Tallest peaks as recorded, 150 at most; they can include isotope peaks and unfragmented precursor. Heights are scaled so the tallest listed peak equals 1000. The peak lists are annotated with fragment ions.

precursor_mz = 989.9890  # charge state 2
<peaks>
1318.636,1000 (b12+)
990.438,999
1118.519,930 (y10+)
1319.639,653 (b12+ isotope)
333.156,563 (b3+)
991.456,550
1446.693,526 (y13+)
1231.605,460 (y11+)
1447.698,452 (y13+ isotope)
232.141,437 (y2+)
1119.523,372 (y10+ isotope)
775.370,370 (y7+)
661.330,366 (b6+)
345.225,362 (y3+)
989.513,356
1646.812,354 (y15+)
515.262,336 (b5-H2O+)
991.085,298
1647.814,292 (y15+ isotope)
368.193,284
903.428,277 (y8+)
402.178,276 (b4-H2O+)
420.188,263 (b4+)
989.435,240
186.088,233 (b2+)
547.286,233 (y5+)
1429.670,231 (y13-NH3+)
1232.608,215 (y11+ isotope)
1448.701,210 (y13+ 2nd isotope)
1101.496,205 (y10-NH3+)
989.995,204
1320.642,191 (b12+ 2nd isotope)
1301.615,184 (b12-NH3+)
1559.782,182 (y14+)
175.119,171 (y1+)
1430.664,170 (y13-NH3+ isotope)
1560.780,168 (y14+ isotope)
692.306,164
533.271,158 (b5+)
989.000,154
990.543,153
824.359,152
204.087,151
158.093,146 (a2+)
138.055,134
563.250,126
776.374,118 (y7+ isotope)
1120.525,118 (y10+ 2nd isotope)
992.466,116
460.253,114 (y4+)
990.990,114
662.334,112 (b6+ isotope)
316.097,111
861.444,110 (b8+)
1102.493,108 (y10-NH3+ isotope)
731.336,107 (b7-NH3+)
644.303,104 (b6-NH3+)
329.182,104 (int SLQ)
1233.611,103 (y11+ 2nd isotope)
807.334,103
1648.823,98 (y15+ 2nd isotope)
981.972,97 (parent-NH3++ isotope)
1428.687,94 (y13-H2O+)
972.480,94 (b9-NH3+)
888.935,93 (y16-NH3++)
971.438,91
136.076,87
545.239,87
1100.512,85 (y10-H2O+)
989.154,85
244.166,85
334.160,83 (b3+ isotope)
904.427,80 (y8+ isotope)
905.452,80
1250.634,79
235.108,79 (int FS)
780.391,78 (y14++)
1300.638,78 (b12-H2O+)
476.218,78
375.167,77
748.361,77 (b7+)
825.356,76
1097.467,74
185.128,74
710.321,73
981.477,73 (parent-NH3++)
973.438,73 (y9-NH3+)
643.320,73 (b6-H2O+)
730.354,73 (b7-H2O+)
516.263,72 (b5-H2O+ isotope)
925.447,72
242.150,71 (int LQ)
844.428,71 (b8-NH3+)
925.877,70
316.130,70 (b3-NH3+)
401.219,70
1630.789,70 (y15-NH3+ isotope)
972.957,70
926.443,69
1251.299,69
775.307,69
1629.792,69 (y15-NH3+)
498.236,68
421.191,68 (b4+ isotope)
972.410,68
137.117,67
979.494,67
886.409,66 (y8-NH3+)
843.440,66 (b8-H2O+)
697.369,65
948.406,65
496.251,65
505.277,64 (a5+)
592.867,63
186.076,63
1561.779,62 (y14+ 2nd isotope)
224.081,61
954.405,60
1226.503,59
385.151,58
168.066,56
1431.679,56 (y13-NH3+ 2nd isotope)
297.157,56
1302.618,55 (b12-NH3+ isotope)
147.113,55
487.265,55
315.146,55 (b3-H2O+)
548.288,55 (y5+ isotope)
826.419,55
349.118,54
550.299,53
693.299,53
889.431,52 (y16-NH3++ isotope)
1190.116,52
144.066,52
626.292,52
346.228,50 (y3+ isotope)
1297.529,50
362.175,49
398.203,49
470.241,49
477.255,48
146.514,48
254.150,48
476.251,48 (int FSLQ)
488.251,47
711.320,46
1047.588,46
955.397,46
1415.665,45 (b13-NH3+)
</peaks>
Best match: NAFSLQSLQSQNNSDLGR
Conf.: 99%
PTMs: none | Chemical formula: C81H131N27O31 | Precursor mass error: +6.6 ppm | Intensity explained: 65% | Bond coverage: 15 of 17 | Protein: RING finger protein unkempt (unk, Q86B79) | Measured neutral mass: 1977.963 Da | Residues whose order the peaks leave open: N1-A2, Q9-S10

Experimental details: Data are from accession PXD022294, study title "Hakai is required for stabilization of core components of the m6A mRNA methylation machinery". The biological source of the sample is Drosophila melanogaster. Digestion enzyme: trypsin. Precursors were fragmented using HCD; instrument: Q Exactive Plus.